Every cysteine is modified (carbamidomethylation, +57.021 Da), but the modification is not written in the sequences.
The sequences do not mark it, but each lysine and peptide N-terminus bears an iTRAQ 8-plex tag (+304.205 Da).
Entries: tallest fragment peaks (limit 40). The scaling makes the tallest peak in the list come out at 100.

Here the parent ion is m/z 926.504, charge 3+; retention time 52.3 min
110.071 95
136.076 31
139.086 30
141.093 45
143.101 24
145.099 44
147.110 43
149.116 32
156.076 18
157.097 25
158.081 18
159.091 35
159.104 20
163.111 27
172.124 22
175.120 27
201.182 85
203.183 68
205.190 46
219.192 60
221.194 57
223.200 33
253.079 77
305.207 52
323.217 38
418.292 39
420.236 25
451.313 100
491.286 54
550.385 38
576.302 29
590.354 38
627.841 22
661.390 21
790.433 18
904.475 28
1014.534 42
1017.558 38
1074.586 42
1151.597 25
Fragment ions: y1+ 451.313 | y2+ 550.385 | y6+ 1014.534 | y7+ 1151.597 | y7++ 576.302 | b1+ 491.286 | b2+ 590.354 | b3+ 661.390 | b4+ 790.433 | b5+ 904.475 | b6+ 1017.558 | b7+ 1074.586 | immonium H 110.071 | immonium Y 136.076 | immonium W 159.091 | tag ion 305.207
Possible sequences:
#1 WVAENLGPTLLQHGYEDVK [near certain]
Mods: only the fixed ones; Formula: C113[13C]14H197N31[15N]2O36; Calculated mass: 2776.5009 Da; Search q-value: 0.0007; Precursor neutral mass: 2776.490 Da

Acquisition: The sample under study is from Penaeus vannamei. Sample details: material: hepatopancreas; treatment: white spot syndrome virus infection; time: 12 h post infection. Digestion of the proteins employed trypsin. For these measurements the instrument was Q Exactive HF.